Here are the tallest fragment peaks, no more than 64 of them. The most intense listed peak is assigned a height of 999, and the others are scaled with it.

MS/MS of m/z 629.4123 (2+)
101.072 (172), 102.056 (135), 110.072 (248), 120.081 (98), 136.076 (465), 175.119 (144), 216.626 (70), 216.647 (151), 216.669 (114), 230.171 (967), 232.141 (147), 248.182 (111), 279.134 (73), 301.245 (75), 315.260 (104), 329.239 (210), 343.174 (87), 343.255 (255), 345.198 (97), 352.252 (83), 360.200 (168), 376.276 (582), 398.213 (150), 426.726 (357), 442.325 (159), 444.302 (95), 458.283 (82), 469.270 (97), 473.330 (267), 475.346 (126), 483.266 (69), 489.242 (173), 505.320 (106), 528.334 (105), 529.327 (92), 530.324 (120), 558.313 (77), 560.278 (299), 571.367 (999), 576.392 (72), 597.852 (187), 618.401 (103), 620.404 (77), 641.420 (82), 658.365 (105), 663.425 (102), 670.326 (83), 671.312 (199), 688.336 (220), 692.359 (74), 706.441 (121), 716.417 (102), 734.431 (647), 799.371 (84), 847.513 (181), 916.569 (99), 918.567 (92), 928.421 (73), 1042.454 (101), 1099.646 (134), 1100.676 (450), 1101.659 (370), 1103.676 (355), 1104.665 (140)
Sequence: (tmt)-DLLLTPK(tmt) (0.75); (tmt)-DLILTPK(tmt) (0.10); (tmt)-VELIPTK(tmt) (0.05)
Ions assigned (best match): 230.171 tag ion, 345.198 b1, 376.276 y1, 458.283 b2, 473.330 y2, 571.367 b3, 620.404 precursor-H2O^2

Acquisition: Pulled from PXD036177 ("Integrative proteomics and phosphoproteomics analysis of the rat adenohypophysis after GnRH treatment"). Organism of origin: Rattus norvegicus. Recorded for this sample: material: adenohypophysis; multiplexed conditions: negative control and GnRH (gonadorelin) treated. The enzyme used for digestion was trypsin. Acquisition: HCD on Q Exactive HF.